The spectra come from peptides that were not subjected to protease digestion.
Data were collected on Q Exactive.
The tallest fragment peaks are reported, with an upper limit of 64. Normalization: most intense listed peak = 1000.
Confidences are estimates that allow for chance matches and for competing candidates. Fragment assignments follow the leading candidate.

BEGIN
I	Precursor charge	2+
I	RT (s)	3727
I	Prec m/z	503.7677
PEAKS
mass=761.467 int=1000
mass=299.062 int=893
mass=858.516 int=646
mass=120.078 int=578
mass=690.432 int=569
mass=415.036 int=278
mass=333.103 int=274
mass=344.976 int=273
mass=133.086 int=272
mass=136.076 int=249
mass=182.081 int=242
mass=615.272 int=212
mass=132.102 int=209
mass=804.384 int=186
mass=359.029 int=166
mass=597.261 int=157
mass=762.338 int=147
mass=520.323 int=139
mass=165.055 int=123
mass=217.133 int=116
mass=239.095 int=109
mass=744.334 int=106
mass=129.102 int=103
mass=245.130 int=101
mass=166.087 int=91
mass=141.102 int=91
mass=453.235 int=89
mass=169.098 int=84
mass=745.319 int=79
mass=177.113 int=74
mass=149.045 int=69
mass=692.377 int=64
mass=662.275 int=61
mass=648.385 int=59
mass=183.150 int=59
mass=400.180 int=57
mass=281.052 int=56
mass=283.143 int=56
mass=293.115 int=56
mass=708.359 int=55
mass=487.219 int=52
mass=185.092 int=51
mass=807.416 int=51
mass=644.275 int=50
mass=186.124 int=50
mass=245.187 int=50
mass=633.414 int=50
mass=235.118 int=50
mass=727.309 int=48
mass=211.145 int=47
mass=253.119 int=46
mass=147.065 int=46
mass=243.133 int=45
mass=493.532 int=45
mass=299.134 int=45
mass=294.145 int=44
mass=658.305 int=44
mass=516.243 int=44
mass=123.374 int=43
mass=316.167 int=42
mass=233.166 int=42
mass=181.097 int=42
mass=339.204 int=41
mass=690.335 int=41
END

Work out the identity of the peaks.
{"132.102": "y1 +L", "245.187": "y2 +L", "520.323": "y4 +QF", "185.092": "b2 +SP", "299.134": "b3 +N", "400.180": "b4 +T", "487.219": "b5 +S", "615.272": "b6 +Q", "762.338": "b7 +F", "597.261": "b6-H2O", "744.334": "b7-H2O", "745.319": "b7-NH3", "120.078": "imm(F)"}

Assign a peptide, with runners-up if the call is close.
SPNTSQFLL - 99%

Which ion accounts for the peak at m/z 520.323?
m/z 520.323 is due to y4, that is, the last 4 residues (QFLL), charge 1+.

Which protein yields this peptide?
Mitotic checkpoint protein BUB3 (BUB3, O43684), residues 23 to 31.

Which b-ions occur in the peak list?
b2, b3, b4, b5, b6 and b7.

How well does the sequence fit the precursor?
The m/z calculates to 503.7638, so the error is +7.7 ppm.